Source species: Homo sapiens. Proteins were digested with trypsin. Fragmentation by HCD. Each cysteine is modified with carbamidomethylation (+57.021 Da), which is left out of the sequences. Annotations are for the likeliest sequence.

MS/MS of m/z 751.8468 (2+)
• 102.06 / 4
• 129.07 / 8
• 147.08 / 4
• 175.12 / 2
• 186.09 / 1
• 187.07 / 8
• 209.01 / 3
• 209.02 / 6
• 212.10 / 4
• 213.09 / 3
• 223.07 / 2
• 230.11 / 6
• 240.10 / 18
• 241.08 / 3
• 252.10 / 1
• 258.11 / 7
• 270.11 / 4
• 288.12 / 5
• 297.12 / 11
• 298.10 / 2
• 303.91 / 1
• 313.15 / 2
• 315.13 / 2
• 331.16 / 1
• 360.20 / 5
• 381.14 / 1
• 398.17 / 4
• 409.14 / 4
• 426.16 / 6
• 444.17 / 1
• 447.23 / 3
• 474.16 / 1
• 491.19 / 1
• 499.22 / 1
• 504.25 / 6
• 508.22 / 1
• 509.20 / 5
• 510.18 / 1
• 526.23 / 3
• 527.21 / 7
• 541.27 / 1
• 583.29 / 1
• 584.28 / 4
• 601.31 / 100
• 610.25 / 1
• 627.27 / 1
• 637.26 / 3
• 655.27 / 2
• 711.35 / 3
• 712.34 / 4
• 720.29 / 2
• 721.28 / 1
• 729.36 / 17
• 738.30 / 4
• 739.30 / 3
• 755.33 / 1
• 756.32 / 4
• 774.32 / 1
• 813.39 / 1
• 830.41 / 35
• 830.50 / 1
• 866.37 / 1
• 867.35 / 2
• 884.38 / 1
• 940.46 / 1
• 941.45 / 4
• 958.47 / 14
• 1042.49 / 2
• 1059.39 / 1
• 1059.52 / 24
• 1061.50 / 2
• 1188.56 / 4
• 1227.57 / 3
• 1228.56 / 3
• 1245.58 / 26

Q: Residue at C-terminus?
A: R (arginine).

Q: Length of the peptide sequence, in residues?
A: It has 14 residues.

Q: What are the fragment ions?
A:
175.12,y1 +R
360.20,y3 +GQ
447.23,y4 +S
504.25,y5 +G
601.31,y6 +P
729.36,y7 +Q
830.41,y8 +T
958.47,y9 +Q
1059.52,y10 +T
1188.56,y11 +Q(deam)
1245.58,y12 +G
258.11,b2 +EQ
315.13,b3 +G
444.17,b4 +Q(deam)
774.32,b7 +TQT
583.29,y6-H2O
584.28,y6-NH3
711.35,y7-H2O
712.34,y7-NH3
813.39,y8-NH3
940.46,y9-H2O
941.45,y9-NH3
1042.49,y10-NH3
1227.57,y12-H2O
1228.56,y12-NH3
240.10,b2-H2O
241.08,b2-NH3
297.12,b3-H2O
298.10,b3-NH3
426.16,b4-H2O
527.21,b5-H2O
655.27,b6-H2O
756.32,b7-H2O
884.38,b8-H2O
102.06,a1
230.11,a2
186.09,int QG
187.07,int GQ(deam)
270.11,int GQ(deam)T-H2O
288.12,int GQ(deam)T
313.15,int TQT-H2O
331.16,int TQT

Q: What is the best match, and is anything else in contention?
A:
  EQGQ(deam)TQTQPGSGQR | 99%

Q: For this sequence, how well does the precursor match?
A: Error +2.2 ppm vs. calculated m/z 751.8451.